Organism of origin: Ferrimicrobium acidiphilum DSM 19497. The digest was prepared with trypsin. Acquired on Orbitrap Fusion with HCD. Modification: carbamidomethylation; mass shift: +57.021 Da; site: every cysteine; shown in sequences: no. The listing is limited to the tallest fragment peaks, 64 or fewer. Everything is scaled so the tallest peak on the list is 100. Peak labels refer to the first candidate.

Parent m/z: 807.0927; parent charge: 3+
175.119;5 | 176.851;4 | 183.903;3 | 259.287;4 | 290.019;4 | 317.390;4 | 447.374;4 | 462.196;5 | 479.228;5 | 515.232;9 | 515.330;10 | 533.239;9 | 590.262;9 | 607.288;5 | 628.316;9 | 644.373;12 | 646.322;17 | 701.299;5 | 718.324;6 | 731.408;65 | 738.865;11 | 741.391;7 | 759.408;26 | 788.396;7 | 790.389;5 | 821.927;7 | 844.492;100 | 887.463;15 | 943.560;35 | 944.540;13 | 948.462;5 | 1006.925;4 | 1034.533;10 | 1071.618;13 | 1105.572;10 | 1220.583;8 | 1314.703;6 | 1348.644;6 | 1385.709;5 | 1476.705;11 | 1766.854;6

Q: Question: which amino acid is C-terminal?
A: It is arginine (R).

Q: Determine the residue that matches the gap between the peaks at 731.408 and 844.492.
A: The interval measures 113.084 and matches leucine or isoleucine (L/I), residue mass 113.084.

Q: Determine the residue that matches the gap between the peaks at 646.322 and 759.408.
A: The gap comes to 113.086. The residue that fits is leucine or isoleucine (L/I), residue mass 113.084.

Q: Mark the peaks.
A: 175.119 = y1 | 462.196 = internal-QFAD | 515.232 = b6-H2O | 515.330 = y4 | 533.239 = b6 | 628.316 = b7-H2O | 644.373 = y5 | 646.322 = b7 | 731.408 = y6 | 741.391 = b8-H2O | 759.408 = b8 | 821.927 = y14-H2O++ | 844.492 = y7 | 887.463 = b9 | 943.560 = y8 | 1034.533 = b10 | 1071.618 = y9 | 1105.572 = b11 | 1220.583 = b12 | 1314.703 = y11 | 1348.644 = b13 | 1476.705 = b14

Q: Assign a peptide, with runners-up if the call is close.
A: {"AGGPSYLIQFADQQVISENLLR": "confident"}

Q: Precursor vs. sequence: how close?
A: The error is +0.8 ppm relative to the theoretical m/z of 807.0921.

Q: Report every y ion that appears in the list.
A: y1, y4, y5, y6, y7, y8, y9 and y11.

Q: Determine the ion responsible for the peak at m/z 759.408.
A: That peak, m/z 759.408, is b8: the first 8 residues (AGGPSYLI), charge 1+.

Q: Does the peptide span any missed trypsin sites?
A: Missed sites: 0.